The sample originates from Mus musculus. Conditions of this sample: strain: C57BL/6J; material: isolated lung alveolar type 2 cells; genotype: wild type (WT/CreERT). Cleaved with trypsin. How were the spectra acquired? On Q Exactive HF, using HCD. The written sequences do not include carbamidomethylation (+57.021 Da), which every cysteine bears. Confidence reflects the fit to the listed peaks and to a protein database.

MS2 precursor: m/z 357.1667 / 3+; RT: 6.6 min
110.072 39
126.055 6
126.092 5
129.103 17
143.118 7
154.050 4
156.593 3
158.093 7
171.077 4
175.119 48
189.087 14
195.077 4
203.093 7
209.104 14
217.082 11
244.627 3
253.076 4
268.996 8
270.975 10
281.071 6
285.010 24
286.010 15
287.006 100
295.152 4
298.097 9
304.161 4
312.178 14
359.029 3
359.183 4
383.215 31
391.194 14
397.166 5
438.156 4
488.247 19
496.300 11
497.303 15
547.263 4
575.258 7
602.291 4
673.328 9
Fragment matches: y1 +R 175.119 | y2 +E 304.161 | y3 +S 391.194 | y4 +P 488.247 | y4 2+ 244.627 | y5 +N 602.291 | y6 +A 673.328 | b3 +VCH 397.166 | y1-NH3 158.093 | H immonium 110.072
Possible peptides:
1. VCHANPSER 99%
PTMs: only the fixed ones; Monoisotopic mass: 1068.4771 Da; Precursor mass error: +1.1 ppm; Share of listed intensity explained: 29%; Backbone bonds with an ion: 6 of 8; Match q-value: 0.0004; Taxon: Mus musculus